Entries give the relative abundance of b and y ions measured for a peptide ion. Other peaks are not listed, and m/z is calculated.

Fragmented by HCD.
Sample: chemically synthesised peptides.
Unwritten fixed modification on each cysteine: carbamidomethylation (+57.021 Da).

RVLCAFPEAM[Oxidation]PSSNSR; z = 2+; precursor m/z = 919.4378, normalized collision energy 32
175.119 719 y1
256.177 130 b2
262.151 210 y2
369.261 150 b3
463.226 160 y4
487.250 90 b8(2+)
529.292 100 b4
600.329 280 b5
647.311 559 y6
747.397 999 b6
973.492 859 b8
1044.530 549 b9
1091.479 250 y10
1191.565 430 b10

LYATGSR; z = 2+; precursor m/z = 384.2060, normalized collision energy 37
175.119 619 y1
262.151 20 y2
277.155 90 b2
319.172 140 y3
420.220 270 y4
491.257 999 y5
654.321 330 y6

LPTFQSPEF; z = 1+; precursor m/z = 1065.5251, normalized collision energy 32
166.086 10 y1
211.144 250 b2
295.129 60 y2
312.192 390 b3
392.182 999 y3
459.260 260 b4
479.214 460 y4
587.319 529 b5
607.272 60 y5
674.351 599 b6
754.341 40 y6
771.404 30 b7
855.388 10 y7
900.446 90 b8
952.441 130 y8

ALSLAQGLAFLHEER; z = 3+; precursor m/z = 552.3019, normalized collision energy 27
175.119 40 y1
185.128 290 b2
272.160 160 b3
285.635 20 y4(2+)
304.162 30 y2
385.245 20 b4
415.711 20 y6(2+)
433.204 50 y3
451.230 30 y7(2+)
456.282 20 b5
507.772 30 y8(2+)
536.283 240 y9(2+)
570.263 130 y4
600.312 220 y10(2+)
635.831 689 y11(2+)
641.362 20 b7
683.347 80 y5
692.373 200 y12(2+)
735.889 999 y13(2+)
792.431 20 y14(2+)
830.416 120 y6
901.453 140 y7
1014.537 30 y8
1071.558 120 y9
1199.617 20 y10
1270.654 10 y11

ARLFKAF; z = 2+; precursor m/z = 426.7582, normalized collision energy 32
166.086 939 y1
228.146 200 b2
237.123 320 y2
308.700 60 b5(2+)
341.230 160 b3
344.219 969 b6(2+)
365.218 50 y3
488.298 569 b4
512.287 20 y4
616.393 999 b5
687.430 240 b6

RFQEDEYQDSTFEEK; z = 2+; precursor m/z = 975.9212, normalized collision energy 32
147.113 459 y1
276.155 648 y2
304.177 81 b2
405.198 297 y3
432.235 108 b3
484.709 81 b7(2+)
548.738 81 b8(2+)
552.266 432 y4
561.278 189 b4
606.252 189 b9(2+)
649.768 81 b10(2+)
653.314 162 y5
676.305 810 b5
740.346 432 y6
805.348 756 b6
855.373 162 y7
968.411 540 b7
983.432 54 y8
1096.469 405 b8
1146.495 54 y9
1211.496 999 b9
1275.538 81 y10
1298.528 216 b10
1399.576 351 b11
1546.645 216 b12
1647.666 162 y13
1675.687 297 b13
1804.730 135 b14

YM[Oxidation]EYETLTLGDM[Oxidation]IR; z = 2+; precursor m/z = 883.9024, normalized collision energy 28
175.119 110 y1
288.203 50 y2
311.106 989 b2
435.238 180 y3
440.149 999 b3
550.265 110 y4
603.212 260 b4
607.287 909 y5
720.371 480 y6
732.255 150 b5
802.371 30 y13(2+)
821.419 939 y7
833.302 90 b6
934.503 410 y8
946.386 70 b7
1035.550 639 y9
1047.434 30 b8
1160.518 20 b9
1164.593 480 y10
1327.656 330 y11
1456.699 490 y12

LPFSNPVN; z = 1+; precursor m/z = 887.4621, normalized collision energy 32
133.061 50 y1
211.144 410 b2
232.129 60 y2
329.182 999 y3
358.213 220 b3
443.225 200 y4
445.245 180 b4
559.287 729 b5
656.340 200 b6
755.409 210 b7
774.378 190 y7

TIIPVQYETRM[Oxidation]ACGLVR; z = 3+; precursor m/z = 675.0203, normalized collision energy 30
175.119 30 y1
215.139 509 b2
328.223 50 b3
540.276 30 y9(2+)
604.324 60 y5
604.797 20 y10(2+)
674.850 30 b11(2+)
675.361 120 y6
686.329 70 y11(2+)
750.358 140 y12(2+)
799.893 80 y13(2+)
848.419 999 y14(2+)
904.961 260 y15(2+)

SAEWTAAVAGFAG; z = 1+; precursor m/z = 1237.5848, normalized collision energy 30
159.076 101 b2
288.119 323 b3
474.198 242 b4
521.272 50 y6
575.246 293 b5
646.283 565 b6
717.320 999 b7
816.389 494 b8
887.426 192 b9
944.447 182 b10
1162.553 50 b12

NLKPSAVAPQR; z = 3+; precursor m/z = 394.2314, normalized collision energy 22
175.119 40 y1
200.619 300 y3(2+)
228.134 40 b2
236.137 120 y4(2+)
285.672 20 y5(2+)
303.178 40 y2
306.179 20 b6(2+)
355.713 40 b7(2+)
356.229 30 b3
391.232 10 b8(2+)
400.230 999 y3
413.233 30 y8(2+)
471.267 500 y4
477.280 70 y9(2+)
540.314 20 b5
570.336 70 y5
611.351 529 b6
710.420 270 b7
781.457 40 b8
825.458 10 y8

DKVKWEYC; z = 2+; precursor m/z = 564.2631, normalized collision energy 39
179.048 999 y1
244.129 160 b2
329.190 20 b5(2+)
342.112 300 y2
343.198 150 b3
471.154 10 y3
471.293 20 b4
657.234 20 y4
657.372 20 b5
785.329 60 y5
786.414 20 b6
884.397 30 y6
949.478 10 b7